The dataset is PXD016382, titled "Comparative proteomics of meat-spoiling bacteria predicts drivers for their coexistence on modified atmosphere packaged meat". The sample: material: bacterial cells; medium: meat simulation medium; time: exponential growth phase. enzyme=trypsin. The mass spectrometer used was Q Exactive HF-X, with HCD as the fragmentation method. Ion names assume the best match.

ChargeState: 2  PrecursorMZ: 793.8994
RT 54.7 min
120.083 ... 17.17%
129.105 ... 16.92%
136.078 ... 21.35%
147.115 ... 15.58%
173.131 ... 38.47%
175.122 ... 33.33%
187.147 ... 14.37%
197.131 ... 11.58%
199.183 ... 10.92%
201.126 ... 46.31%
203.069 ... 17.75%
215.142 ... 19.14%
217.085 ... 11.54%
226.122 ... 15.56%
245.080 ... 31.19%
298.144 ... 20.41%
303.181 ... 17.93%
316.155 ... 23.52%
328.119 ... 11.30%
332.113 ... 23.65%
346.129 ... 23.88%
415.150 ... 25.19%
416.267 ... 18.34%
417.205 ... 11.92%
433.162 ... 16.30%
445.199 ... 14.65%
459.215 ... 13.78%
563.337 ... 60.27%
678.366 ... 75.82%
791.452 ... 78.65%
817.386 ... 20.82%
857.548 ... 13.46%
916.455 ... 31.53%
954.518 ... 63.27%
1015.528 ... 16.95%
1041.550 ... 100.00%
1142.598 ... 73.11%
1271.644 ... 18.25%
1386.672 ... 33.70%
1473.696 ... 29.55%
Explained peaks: {"y1 +R": 175.12, "y2 +Q": 303.18, "y3 +L": 416.27, "y4 +F": 563.34, "y5 +D": 678.37, "y6 +I": 791.45, "y7 +Y": 954.52, "y8 +S": 1041.55, "y9 +T": 1142.60, "y10 +E": 1271.64, "y11 +D": 1386.67, "y12 +S": 1473.70, "b2 +IS": 201.13, "b3 +D": 316.16, "b4 +E": 445.20, "b3-H2O": 298.14, "a2": 173.13, "a4": 417.21, "int SD": 203.07, "int DE-CO": 217.09, "int DE": 245.08, "int DET-H2O": 328.12, "int SDE": 332.11, "int DET": 346.13, "int SDET": 433.16, "F immonium": 120.08, "Y immonium": 136.08}
Possible sequences: {"ISDETSYIDFLQR": "99%"}
Mods: none | Calculated monoisotopic mass: 1585.7624 Da | Explained intensity: 80% | Protein's organism: Carnobacterium maltaromaticum | Order not fixed by the main ion series: none